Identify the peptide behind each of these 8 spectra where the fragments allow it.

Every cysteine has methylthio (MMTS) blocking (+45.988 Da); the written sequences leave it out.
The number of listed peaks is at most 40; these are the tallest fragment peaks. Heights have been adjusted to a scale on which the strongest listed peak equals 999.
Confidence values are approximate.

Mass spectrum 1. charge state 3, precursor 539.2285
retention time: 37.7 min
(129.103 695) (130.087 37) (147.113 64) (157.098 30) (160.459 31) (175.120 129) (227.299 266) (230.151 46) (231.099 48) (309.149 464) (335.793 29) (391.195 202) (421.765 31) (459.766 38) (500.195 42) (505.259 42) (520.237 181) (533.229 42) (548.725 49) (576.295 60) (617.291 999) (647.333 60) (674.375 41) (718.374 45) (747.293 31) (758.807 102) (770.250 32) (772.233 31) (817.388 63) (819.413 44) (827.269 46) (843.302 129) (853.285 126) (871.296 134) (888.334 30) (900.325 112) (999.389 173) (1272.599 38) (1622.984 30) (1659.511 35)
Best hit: unidentified
Neutral mass: 1614.664 Da

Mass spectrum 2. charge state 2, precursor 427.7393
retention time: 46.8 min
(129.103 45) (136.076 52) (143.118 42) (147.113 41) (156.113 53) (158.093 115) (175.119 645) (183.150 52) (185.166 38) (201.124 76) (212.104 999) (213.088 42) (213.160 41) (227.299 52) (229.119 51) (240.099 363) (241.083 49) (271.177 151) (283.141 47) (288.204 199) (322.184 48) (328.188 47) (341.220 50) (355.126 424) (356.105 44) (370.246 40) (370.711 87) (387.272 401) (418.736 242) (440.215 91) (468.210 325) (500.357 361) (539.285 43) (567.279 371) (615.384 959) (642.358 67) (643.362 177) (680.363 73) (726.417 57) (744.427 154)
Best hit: QE(-h2o)DIVLR (low, 40%)
Neutral mass: 853.464 Da
Fragment annotation: y1-NH3 = 158.09, y1 = 175.12, int. IV-CO = 185.17, int. DI-CO = 201.12, a2 = 212.10, int. IV = 213.16, int. DI = 229.12, b2 = 240.10, y2-NH3 = 271.18, y2 = 288.20, int. DIV = 328.19, b3 = 355.13, y3-NH3 = 370.25, y3 = 387.27, p-H2O^2 = 418.74, a4 = 440.22, b4 = 468.21, y4 = 500.36, a5 = 539.29, b5 = 567.28, y5 = 615.38, b6 = 680.36, y6 = 726.42

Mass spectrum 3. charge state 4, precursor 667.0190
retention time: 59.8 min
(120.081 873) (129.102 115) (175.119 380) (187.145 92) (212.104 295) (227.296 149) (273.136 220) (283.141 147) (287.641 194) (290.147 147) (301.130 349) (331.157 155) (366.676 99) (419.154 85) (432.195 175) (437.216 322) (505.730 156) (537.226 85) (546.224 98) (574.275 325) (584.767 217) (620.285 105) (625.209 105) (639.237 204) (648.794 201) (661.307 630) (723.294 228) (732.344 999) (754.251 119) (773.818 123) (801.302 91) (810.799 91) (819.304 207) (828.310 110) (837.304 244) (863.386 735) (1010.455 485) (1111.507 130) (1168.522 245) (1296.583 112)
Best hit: SAFQKIDCPSPTCN(deam)PTCPAISTED isolated at M+1 (very low, 30%); else SAFQ(deam)KIDCPSPTCNPTCPAISTED isolated at M+1 (very low, 5%)
Neutral mass: 2664.047 Da (M+1 peak)
Fragment annotation (best match): immonium F = 120.08, b5-NH3^2 = 273.14, b12^2 = 661.31, y7 = 732.34

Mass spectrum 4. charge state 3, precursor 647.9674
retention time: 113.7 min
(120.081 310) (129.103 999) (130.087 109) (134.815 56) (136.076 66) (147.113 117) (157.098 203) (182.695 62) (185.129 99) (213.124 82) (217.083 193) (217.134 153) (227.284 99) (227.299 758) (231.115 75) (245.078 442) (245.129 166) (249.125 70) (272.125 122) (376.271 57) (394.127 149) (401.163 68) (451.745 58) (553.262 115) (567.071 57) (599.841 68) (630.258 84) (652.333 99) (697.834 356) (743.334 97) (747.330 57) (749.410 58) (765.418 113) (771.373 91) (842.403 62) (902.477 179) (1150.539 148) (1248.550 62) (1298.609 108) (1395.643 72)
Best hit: GVDEFPFCVHLVSW(kyn)EK (fairly high, 85%)
Precursor mass error: +0.1 ppm
Neutral mass: 1940.880 Da
Residues whose order the peaks leave open: G1-V2, P6-F7, C8-V9, S13-E15
Fragment annotation: immonium F = 120.08, a2 = 129.10, y1-NH3 = 130.09, y1 = 147.11, b2 = 157.10, int. DE-CO = 217.08, int. FP-CO = 217.13, int. DE = 245.08, int. FP = 245.13, b3 = 272.13, int. PFC = 394.13, b4 = 401.16, y7^2 = 451.75, y4 = 553.26, int. PFCVH = 630.26, y5 = 652.33, y11^2 = 697.83, y6 = 765.42, y12^2 = 771.37, y7 = 902.48, y9 = 1150.54

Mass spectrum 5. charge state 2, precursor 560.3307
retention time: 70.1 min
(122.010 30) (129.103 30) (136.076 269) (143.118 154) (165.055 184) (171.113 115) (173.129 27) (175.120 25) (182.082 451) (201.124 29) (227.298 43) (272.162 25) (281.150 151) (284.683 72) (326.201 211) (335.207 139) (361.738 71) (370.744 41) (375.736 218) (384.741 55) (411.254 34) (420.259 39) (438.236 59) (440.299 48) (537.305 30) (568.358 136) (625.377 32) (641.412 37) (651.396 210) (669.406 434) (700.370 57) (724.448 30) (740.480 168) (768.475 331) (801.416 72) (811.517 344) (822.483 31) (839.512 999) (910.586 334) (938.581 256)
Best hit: RLGIQTVAVY (high, 99%)
Precursor mass error: +1.8 ppm
Neutral mass: 1118.647 Da
Residues whose order the peaks leave open: R1-I4
Fragment annotation: immonium Y = 136.08, int. LG-CO = 143.12, int. LG = 171.11, int. TV-CO = 173.13, y1 = 182.08, int. TV = 201.12, int. TVA = 272.16, y2 = 281.15, b5^2 = 284.68, b6-H2O^2 = 326.20, b6^2 = 335.21, b7-H2O^2 = 375.74, b7^2 = 384.74, b8-H2O^2 = 411.25, b8^2 = 420.26, b4 = 440.30, b5 = 568.36, a6 = 641.41, b6-H2O = 651.40, b6 = 669.41, a7 = 740.48, b7 = 768.48, a8 = 811.52, b8-NH3 = 822.48, b8 = 839.51, a9 = 910.59, b9 = 938.58

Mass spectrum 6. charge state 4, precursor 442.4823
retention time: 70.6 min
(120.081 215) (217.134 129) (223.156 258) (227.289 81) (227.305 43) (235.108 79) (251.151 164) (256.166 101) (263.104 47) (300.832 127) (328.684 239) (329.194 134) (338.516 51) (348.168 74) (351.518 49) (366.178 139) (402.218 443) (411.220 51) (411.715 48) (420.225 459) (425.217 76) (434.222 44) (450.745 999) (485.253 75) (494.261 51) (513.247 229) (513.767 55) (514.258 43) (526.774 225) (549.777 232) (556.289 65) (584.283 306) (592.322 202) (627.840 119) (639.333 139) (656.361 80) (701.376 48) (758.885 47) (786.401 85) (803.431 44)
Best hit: HIDFALT(-h2o)SPFGGGRPGR (low, 60%); else HIDFALTS(-h2o)PFGGGRPGR (very low, 25%)
Neutral mass: 1765.900 Da
Fragment annotation (best match): immonium F = 120.08, a2 = 223.16, int. DF-CO = 235.11, b2 = 251.15, int. DF = 263.10, y9^3 = 300.83, y7^2 = 328.68, y3 = 329.19, b3-H2O = 348.17, b3 = 366.18, y8^2 = 402.22, b8-H2O^2 = 425.22, b8^2 = 434.22, y9^2 = 450.75, y10-H2O^2 = 485.25, y10^2 = 494.26, b4 = 513.25, y11-H2O^2 = 526.77, b10^2 = 556.29, b5 = 584.28, y12^2 = 592.32, y13^2 = 627.84, y7-NH3 = 639.33, y7 = 656.36, y14^2 = 701.38, y15^2 = 758.89, y8-NH3 = 786.40, y8 = 803.43

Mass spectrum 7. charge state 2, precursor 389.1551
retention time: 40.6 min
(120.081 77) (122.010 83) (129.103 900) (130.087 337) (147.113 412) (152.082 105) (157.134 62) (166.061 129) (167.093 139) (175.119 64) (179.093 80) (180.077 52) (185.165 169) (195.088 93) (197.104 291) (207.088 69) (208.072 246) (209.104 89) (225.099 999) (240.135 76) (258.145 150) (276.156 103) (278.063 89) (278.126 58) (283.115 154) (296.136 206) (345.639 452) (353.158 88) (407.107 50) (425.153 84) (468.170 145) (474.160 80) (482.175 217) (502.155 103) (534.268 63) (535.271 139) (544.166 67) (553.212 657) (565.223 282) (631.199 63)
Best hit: SHAGCEK (high, 99%)
Precursor mass error: +1.4 ppm
Neutral mass: 776.296 Da
Residues whose order the peaks leave open: none
Fragment annotation: y1-H2O = 129.10, y1-NH3 = 130.09, y1 = 147.11, a2 = 197.10, b2-H2O = 207.09, int. HA = 209.10, b2 = 225.10, y2-H2O = 258.15, y2 = 276.16, int. AGC = 278.06, b3-H2O = 278.13, b3 = 296.14, y6^2 = 345.64, b4 = 353.16, int. AGCE = 407.11, y3 = 425.15, a5 = 474.16, y4 = 482.18, b5 = 502.16, y5 = 553.21, b6 = 631.20

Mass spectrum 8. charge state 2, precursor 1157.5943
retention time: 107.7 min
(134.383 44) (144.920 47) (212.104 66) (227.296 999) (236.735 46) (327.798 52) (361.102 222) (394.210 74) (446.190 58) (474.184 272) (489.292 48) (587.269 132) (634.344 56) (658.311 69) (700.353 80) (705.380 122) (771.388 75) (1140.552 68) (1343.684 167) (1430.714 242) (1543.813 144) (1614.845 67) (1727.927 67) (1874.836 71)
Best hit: PNCIILAISPANQDLATSDAIK (low, 45%); else PNCIILAISPANQDIATSDAIK (low, 45%)
Neutral mass: 2313.174 Da
Fragment annotation (best match): b2 = 212.10, b3 = 361.10, a4 = 446.19, b4 = 474.18, b5 = 587.27, y6 = 634.34, b6 = 700.35, y7 = 705.38, b7 = 771.39, y13 = 1343.68, y14 = 1430.71, y15 = 1543.81, y16 = 1614.85, y17 = 1727.93

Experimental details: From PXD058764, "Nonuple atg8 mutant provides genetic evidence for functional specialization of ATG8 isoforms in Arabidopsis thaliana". Sample: Arabidopsis thaliana. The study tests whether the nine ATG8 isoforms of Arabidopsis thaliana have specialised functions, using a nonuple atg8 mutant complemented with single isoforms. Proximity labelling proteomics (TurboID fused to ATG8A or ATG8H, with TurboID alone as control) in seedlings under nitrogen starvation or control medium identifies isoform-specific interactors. The proteins underwent trypsin digestion. The spectra come from Orbitrap Exploris 480, and fragmentation was by HCD.